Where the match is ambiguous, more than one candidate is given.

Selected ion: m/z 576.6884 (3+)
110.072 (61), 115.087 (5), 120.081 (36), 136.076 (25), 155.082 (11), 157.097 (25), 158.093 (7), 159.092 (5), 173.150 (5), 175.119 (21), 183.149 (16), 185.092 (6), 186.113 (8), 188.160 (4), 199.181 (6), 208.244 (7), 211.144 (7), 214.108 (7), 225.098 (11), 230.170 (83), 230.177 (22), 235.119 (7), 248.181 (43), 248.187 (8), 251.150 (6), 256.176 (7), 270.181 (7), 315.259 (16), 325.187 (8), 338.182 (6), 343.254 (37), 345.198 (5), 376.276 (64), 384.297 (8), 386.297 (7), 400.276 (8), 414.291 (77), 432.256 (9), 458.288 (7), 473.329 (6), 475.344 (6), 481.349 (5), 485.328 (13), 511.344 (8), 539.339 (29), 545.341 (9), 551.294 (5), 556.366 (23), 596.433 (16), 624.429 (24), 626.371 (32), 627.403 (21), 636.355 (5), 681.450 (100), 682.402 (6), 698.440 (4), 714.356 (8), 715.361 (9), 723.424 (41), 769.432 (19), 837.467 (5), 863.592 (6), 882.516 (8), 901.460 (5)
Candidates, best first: {"(+229.16)-LAPLGPLNPSYK(+229.16)": "high, 99%"}
Modifications: a TMT 6/10/11-plex tag on the N-terminus and a TMT 6/10/11-plex tag on K12
Formula: C76[13C]8H136N16[15N]2O20
Theoretical neutral mass: 1727.0387 Da
Precursor error: +2.7 ppm
Explained intensity: 57%
Cleavages seen: 10 of 11
From protein: MAP7 domain-containing protein 2 (MAP7D2, Q96T17)
Position in protein: 206-217
Measured neutral mass: 1727.043 Da
Order taken from the database: P6-L7
Matched peaks:
110.072 61 ?
115.087 5 ?
120.081 36 ?
136.076 25 imm. Y
155.082 11 int. GP
157.097 25 int. PS-CO
158.093 7 ?
159.092 5 ?
173.150 5 ?
175.119 21 ?
183.149 16 int. PL-CO
185.092 6 int. PS
186.113 8 ?
188.160 4 ?
199.181 6 ?
208.244 7 ?
211.144 7 int. PL
214.108 7 ?
225.098 11 ?
230.170 83 cleaved tag
230.177 22 ?
235.119 7 ?
248.181 43 ?
248.187 8 ?
251.150 6 ?
256.176 7 ?
270.181 7 ?
315.259 16 a1
325.187 8 int. PLN
338.182 6 ?
343.254 37 b1
345.198 5 ?
376.276 64 y1
384.297 8 ?
386.297 7 a2
400.276 8 ?
414.291 77 b2
432.256 9 ?
458.288 7 ?
473.329 6 ?
475.344 6 ?
481.349 5 ?
485.328 13 ?
511.344 8 b3
539.339 29 y2
545.341 9 ?
551.294 5 ?
556.366 23 ?
596.433 16 a4
624.429 24 b4
626.371 32 y3
627.403 21 ?
636.355 5 ?
681.450 100 b5
682.402 6 ?
698.440 4 ?
714.356 8 ?
715.361 9 ?
723.424 41 y4
769.432 19 ?
837.467 5 y5
863.592 6 ?
882.516 8 ?
901.460 5 ?

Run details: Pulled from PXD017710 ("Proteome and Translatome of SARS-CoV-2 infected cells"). This one is from Homo sapiens. Sample conditions: run type: fraction series; material: cells; fraction: 8. enzyme=trypsin. MS instrument: Q Exactive HF | fragmentation: HCD.